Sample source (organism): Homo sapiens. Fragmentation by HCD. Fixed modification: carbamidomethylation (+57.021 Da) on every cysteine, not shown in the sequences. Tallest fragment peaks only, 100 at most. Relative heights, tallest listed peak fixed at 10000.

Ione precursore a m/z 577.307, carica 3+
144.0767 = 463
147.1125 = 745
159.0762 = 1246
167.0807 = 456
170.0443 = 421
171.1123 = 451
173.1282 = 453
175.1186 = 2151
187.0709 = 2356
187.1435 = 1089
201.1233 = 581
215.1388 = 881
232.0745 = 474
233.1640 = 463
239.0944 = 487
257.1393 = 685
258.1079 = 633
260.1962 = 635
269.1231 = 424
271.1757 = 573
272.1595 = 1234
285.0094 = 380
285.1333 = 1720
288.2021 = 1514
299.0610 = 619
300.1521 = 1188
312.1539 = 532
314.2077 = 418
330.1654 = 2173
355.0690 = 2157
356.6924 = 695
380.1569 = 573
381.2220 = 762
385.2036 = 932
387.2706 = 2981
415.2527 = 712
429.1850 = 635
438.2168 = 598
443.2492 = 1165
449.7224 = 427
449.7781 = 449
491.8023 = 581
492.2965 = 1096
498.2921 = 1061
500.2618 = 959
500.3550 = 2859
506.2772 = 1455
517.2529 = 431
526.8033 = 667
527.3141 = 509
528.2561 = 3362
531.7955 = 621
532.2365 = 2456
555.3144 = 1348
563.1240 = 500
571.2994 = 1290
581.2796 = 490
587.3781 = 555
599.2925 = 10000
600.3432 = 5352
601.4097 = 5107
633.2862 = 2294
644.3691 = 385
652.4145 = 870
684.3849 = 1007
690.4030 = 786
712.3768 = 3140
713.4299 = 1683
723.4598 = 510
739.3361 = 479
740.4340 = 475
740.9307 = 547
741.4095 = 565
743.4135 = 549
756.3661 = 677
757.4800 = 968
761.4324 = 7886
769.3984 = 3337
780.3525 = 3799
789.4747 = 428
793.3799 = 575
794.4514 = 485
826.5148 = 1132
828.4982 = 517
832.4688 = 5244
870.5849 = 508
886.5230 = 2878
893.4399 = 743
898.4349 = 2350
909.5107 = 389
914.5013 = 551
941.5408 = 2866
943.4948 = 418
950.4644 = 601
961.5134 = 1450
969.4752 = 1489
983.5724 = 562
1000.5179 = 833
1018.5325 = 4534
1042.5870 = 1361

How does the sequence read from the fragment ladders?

At charge 3+, a precursor m/z of 577.307 gives a neutral mass of 1728.899 Da.

We read the y series from the C-terminus, starting from water plus a proton (19.018):
y1 175.1186: +156.1008 = R
y2 288.2021: +113.0835 = L/I
y3 387.2706: +99.0685 = V
y4 500.3550: +113.0844 = L/I
y6 761.4324: +261.0774 = a gap consistent with C(+57.02) + T, or M(+15.99) + N
y7 832.4688: +71.0364 = A
y8 961.5134: +129.0446 = E
y9 1018.5325: +57.0191 = G
Taking the last y ion from MH+ leaves 711.37 = residues left unassigned

The b ladder begins at 1.007 (a proton) and is read from the N-terminus:
b2 285.1333: +284.1260 = a gap consistent with F + H
b4 429.1850: +144.0517 = a gap consistent with G + S
b5 528.2561: +99.0711 = V
b6 599.2925: +71.0364 = A
b7 712.3768: +113.0843 = L/I
b8 769.3984: +57.0216 = G
b9 898.4349: +129.0365 = E
b10 969.4752: +71.0403 = A

These steps get as far as [284.1260][144.0517]VALGEA[261.0774]LVLR, leaving the gaps open. Each L may be isoleucine.

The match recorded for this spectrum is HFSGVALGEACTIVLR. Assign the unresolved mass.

The gap of 284.1260 is HF, calculated 284.127.
The gap of 144.0517 is SG, calculated 144.053.
The gap of 261.0774 is C[+57.0215]T, calculated 261.078.
The peptide's calculated mass is 1728.898 Da.

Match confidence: 0.99
Labelled peaks:
599.2925: b6
761.4324: y6
832.4688: y7
1018.5325: y9
528.2561: b5
769.3984: b8
712.3768: b7
387.2706: y3
500.3550: y4
187.0709: GE internal
898.4349: b9
175.1186: y1
285.1333: b2
288.2021: y2
969.4752: b10
961.5134: y8
571.2994: p-H2O^3
159.0762: GE-CO internal
300.1521: b6^2
187.1435: TI-CO internal
684.3849: a7
500.2618: a5
385.2036: b8^2
215.1388: TI internal
1000.5179: y9-H2O
381.2220: y6^2
356.6924: b7^2
257.1393: a2
429.1850: b4
258.1079: GEA internal
271.1757: y2-NH3
581.2796: b6-H2O
232.0745: AC internal
171.1123: VA internal
449.7224: b9^2
943.4948: y8-H2O
314.2077: TIV internal